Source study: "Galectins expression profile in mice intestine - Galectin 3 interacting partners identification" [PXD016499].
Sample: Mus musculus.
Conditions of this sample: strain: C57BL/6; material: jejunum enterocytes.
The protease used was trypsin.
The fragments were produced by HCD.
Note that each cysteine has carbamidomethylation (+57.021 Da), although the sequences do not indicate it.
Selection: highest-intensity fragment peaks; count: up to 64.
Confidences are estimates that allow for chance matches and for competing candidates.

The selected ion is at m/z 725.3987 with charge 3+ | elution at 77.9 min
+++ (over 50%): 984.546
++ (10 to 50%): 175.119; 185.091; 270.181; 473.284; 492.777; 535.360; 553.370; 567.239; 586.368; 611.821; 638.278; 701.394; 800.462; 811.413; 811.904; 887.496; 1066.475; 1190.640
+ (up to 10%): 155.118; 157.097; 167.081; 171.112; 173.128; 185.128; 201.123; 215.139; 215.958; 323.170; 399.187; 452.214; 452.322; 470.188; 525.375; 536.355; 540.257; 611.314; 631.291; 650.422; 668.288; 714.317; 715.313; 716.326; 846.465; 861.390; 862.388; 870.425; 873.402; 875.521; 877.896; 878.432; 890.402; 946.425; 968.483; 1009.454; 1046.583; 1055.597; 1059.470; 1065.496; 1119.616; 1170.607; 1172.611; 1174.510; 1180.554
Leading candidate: [Delta:H(2)C(2)]-KILATPPQEDAPSVDIANIR (85%) or none of these (15%)
Error: -0.0 ppm | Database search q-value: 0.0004 | Protein's organism: Mus musculus
Annotated peaks: 175.119 y(1), 473.284 y(4), 586.368 y(5), 701.394 y(6), 800.462 y(7), 887.496 y(8), 984.546 y(9), 492.777 y(9)^2+, 1170.607 y(11), 811.413 y(15)^2+, 155.118 b(1), 452.322 b(4), 553.370 b(5), 650.422 b(6), 1190.640 b(11), 535.360 b(5)-18, 525.375 a(5), 157.097 internal-PS-28, 167.081 internal-PS-18, 185.091 internal-PS, 185.128 internal-LA, 323.170 internal-PPQ, 399.187 internal-PSVD, 452.214 internal-PPQE, 470.188 internal-PQED, 567.239 internal-PPQED, 638.278 internal-PPQEDA